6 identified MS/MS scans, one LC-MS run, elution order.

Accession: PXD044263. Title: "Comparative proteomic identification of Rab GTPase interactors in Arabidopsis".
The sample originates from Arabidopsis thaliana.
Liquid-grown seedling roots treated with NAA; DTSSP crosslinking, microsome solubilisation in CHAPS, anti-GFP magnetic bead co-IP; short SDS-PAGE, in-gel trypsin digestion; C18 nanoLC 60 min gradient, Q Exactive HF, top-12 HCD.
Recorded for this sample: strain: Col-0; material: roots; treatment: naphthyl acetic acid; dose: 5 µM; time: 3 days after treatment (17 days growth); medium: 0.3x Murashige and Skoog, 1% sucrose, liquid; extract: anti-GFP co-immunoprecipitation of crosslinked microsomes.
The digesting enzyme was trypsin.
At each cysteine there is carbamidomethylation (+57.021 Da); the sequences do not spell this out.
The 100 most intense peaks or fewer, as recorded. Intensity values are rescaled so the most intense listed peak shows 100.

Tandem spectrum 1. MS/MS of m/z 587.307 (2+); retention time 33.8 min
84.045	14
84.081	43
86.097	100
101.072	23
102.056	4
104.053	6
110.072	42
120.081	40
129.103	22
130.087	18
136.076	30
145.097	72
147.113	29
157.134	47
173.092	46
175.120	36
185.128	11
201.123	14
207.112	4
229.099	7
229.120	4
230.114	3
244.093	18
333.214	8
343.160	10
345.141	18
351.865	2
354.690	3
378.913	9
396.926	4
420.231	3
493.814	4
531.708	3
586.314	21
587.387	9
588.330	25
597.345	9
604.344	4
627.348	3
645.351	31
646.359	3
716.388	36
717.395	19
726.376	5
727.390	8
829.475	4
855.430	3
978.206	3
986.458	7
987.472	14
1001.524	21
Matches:
1) TAGDLAGPSASVK (confident, 99%)
Intensity explained: 63% | Measured neutral mass: 1172.599 Da
Fragment ions:
- y1, 147.11
- y3, 333.21
- y7, 645.35
- y8, 716.39
- y9, 829.48
- y11, 1001.52
- b2, 173.09
- b3, 230.11
- b4, 345.14
- y1-18, 129.10
- y1-17, 130.09
- y7-18, 627.35
- a2, 145.10
- internal-LA-28, 157.13
- internal-LA, 185.13
- internal-DL-28, 201.12
- internal-DL, 229.12
- internal-AGD, 244.09
- internal-PSAS, 343.16
- imm(K-17), 84.08
- imm(L/I), 86.10
- y7+i, 646.36
- y8+i, 717.40

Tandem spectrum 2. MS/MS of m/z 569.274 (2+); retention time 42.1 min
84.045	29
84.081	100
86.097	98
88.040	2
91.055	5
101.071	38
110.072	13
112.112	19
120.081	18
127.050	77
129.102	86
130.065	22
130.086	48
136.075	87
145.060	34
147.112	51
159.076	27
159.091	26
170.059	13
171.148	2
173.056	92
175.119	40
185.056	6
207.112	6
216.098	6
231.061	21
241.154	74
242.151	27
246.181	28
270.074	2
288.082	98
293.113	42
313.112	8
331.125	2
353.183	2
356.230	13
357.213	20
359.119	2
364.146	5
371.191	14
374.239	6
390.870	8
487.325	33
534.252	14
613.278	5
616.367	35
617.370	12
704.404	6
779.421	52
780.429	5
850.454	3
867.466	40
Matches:
1) GDDAYELQVK (confident, 99%)
Intensity explained: 72% | Measured neutral mass: 1136.533 Da
Fragment ions:
- y1, 147.11
- y2, 246.18
- y3, 374.24
- y4, 487.33
- y5, 616.37
- y6, 779.42
- b2, 173.06
- b3, 288.08
- b4, 359.12
- y1-18, 129.10
- y1-17, 130.09
- y3-18, 356.23
- y3-17, 357.21
- b3-18, 270.07
- a2, 145.06
- a4, 331.13
- internal-DD, 231.06
- internal-LQ, 242.15
- internal-YE, 293.11
- internal-ELQ-18, 353.18
- internal-ELQ, 371.19
- internal-YELQ, 534.25
- imm(E-18), 84.05
- imm(K-17), 84.08
- imm(L/I), 86.10
- imm(D), 88.04
- imm(Q), 101.07
- imm(Y), 136.08
- y5+i, 617.37
- y6+i, 780.43

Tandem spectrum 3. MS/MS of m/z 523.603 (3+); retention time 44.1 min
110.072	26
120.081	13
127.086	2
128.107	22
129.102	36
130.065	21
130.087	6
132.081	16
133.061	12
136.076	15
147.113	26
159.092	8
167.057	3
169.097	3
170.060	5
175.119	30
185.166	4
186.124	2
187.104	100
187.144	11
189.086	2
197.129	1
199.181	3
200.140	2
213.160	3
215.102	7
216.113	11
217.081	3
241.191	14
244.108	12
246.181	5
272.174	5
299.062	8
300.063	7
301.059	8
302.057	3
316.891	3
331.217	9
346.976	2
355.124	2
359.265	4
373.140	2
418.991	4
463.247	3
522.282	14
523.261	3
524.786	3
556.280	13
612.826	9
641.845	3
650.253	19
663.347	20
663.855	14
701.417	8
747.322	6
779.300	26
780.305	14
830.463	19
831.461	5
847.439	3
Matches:
1) GWTLGELHQTDRR (confident, 99%)
Intensity explained: 21% | Measured neutral mass: 1567.787 Da
Fragment ions:
- y1, 175.12
- y2, 331.22
- y7^2, 463.25
- y9^2, 556.28
- y10^2, 612.83
- y11^2, 663.35
- b2, 244.11
- a2, 216.11
- imm(H), 110.07
- imm(W), 159.09

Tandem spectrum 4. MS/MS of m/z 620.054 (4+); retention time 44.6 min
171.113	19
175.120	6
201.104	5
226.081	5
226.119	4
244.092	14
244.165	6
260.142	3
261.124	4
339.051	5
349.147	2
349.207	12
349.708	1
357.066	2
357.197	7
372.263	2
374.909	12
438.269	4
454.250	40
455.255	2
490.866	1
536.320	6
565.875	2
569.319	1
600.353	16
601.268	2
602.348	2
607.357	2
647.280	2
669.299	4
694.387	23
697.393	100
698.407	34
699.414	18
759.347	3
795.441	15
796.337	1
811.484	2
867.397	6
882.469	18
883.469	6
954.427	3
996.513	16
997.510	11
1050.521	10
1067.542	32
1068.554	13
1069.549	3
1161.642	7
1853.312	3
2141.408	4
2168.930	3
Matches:
1) DQTSHQVASSSSTTSYLPPMKPK (fairly confident, 90%)
Intensity explained: 23% | Measured neutral mass: 2476.187 Da
Fragment ions:
- y2, 244.17
- y3, 372.26
- y5, 600.35
- y6^2, 349.21
- y10, 1161.64
- b2, 244.09
- b6^2, 349.15
- b8, 867.40
- b9, 954.43
- b2-18, 226.08
- internal-PMK, 357.20
- internal-PPMK, 454.25
- y6^2+i, 349.71
- internal-PPMK+i, 455.26

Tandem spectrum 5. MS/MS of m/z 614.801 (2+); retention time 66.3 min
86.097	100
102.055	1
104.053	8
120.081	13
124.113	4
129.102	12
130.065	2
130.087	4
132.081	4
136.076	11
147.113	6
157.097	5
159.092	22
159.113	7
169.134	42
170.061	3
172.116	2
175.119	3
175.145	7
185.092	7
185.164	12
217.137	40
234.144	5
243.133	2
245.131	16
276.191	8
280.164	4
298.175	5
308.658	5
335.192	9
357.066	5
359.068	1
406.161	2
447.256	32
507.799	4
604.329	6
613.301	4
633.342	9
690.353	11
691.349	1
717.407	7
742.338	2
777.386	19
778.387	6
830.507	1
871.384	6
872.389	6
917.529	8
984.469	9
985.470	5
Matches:
1) IMIEEFMTSK (confident, 99%)
Intensity explained: 48% | Measured neutral mass: 1227.587 Da
Fragment ions:
- y1, 147.11
- y2, 234.14
- y3, 335.19
- y6, 742.34
- y7, 871.38
- y8, 984.47
- b2, 245.13
- y1-18, 129.10
- y1-17, 130.09
- a2, 217.14
- internal-IE, 243.13
- internal-EEF, 406.16
- imm(L/I), 86.10
- imm(E), 102.06
- imm(M), 104.05
- imm(F), 120.08
- y7+i, 872.39
- y8+i, 985.47

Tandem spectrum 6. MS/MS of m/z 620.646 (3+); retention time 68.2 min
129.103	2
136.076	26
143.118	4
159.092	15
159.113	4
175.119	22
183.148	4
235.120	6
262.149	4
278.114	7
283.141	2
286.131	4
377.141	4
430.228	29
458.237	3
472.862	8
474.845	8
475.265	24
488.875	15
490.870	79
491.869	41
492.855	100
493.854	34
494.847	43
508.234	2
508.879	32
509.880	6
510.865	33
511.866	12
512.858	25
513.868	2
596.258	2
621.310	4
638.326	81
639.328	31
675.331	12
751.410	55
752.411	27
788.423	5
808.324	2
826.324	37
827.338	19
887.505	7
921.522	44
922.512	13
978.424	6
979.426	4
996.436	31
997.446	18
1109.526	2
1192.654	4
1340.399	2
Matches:
1) HPCICTGLGLLYNVSR (confident, 99%)
Intensity explained: 44% | Measured neutral mass: 1858.916 Da
Fragment ions:
- y1, 175.12
- y2, 262.15
- y4, 475.27
- y5, 638.33
- y6, 751.41
- y8, 921.52
- y11, 1192.65
- b2, 235.12
- b4, 508.23
- b7, 826.32
- b9, 996.44
- b10, 1109.53
- y4-17, 458.24
- b3-18, 377.14
- b7-18, 808.32
- b9-18, 978.42
- internal-YN, 278.11
- imm(Y), 136.08
- y5+i, 639.33
- y6+i, 752.41
- b9-18+i, 979.43
- b9+i, 997.45